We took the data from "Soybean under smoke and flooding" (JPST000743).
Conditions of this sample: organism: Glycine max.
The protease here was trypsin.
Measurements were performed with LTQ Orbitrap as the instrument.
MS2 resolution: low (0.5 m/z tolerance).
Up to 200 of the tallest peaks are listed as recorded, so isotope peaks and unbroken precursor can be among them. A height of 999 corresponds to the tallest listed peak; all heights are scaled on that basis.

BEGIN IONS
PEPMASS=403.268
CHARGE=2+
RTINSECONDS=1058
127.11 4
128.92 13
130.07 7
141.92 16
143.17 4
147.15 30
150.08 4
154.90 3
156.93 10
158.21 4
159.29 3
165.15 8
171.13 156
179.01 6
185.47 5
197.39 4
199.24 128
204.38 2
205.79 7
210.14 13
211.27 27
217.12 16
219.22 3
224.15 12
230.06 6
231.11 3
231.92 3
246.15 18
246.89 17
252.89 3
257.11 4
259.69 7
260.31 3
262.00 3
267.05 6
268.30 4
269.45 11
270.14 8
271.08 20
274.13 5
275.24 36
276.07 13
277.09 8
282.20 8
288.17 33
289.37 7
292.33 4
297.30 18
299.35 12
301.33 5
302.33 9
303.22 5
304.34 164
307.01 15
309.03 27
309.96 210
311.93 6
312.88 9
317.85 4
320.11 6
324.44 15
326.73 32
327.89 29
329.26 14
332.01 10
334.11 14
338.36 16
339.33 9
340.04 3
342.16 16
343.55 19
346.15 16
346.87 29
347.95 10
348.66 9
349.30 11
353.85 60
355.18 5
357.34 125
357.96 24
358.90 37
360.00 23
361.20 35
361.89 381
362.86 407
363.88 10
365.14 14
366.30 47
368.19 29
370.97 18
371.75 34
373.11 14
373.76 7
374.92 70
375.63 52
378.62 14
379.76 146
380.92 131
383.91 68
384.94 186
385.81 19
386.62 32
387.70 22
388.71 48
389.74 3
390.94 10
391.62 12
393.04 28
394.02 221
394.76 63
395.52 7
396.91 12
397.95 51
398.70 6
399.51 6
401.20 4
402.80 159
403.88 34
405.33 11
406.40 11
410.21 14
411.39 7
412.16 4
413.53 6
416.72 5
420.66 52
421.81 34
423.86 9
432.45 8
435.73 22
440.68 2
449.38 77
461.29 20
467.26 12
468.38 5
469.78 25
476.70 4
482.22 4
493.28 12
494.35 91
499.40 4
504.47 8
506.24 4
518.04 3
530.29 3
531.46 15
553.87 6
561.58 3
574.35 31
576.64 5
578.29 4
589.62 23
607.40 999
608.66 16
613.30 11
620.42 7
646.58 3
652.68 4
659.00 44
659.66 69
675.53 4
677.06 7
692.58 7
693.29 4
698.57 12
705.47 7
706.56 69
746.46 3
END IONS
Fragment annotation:
* 147.15 = y1
* 171.13 = a2
* 199.24 = b2
* 304.34 = y5++
* 353.85 = y6++
* 357.34 = y3
* 449.38 = b4
* 494.35 = y4
* 607.40 = y5
* 706.56 = y6
Rank 1: VVLHPIK (favoured, 70%); else VVLHPLK (outside chance, 25%)
Neutral mass: 804.521 Da